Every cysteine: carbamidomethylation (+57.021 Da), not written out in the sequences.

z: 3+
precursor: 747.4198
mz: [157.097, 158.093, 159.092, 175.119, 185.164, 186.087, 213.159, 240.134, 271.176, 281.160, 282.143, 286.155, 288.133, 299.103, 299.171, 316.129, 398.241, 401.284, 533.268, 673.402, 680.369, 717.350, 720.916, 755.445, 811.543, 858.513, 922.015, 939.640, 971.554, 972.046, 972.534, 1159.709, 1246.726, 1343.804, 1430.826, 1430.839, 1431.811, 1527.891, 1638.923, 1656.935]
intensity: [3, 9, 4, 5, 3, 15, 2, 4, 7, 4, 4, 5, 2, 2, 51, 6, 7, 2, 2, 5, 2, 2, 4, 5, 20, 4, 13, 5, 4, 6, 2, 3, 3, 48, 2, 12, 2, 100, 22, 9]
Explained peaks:
175.12 y1+ +R
401.28 y3+ +LL
811.54 y7+
939.64 y8+ +K
1159.71 y10+ +GY
1343.80 y12+ +PS
1430.84 y13+ +S
1527.89 y14+ +P
1656.94 y15+ +E
922.02 y16++ +W
971.55 y17++ +V
186.09 b2+ +NA
299.17 b3+ +L
398.24 b4+ +V
755.45 y14-H2O++
1638.92 y15-H2O+
281.16 b3-H2O+
282.14 b3-NH3+
158.09 a2+
271.18 a3+
185.16 LV-CO internal
213.16 LV internal
286.16 VW internal
288.13 WE-CO internal
316.13 WE internal
159.09 immonium W
Sequence: NALVWEPSPSGYKPTLVLLR
Confidence: 99%
Modifications: none | Chemical formula: C105H166N26O28 | Monoisotopic mass: 2239.2365 Da | Precursor mass error: +0.5 ppm | Share of listed intensity explained: 89% | Bonds covered: 12 of 19 | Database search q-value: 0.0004 | From protein: Actin-related protein 2/3 complex subunit (BJF96_g8491, A0A2J8CNY7) | Order not shown by the fragments: N1-A2, P9-S10, G11-Y12, P14-V17

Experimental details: Species: Verticillium dahliae JR2. Mycelia grown 2 days in simulated xylem medium in light; GFP-trap pull-down; chloroform-methanol extraction; trypsin digestion with RapiGest; StageTip cleanup; LC-MS/MS on Q Exactive HF (HCD); MaxQuant/Perseus label-free analysis. Recorded for this sample: strain: JR2; material: mycelium; medium: simulated xylem medium; time: 2 days; extract: GFP pull-down eluate. The proteins were cleaved with trypsin. These spectra were measured on Q Exactive HF. Multiply charged fragments may be listed at their singly charged m/z, since the data were charge-deconvoluted.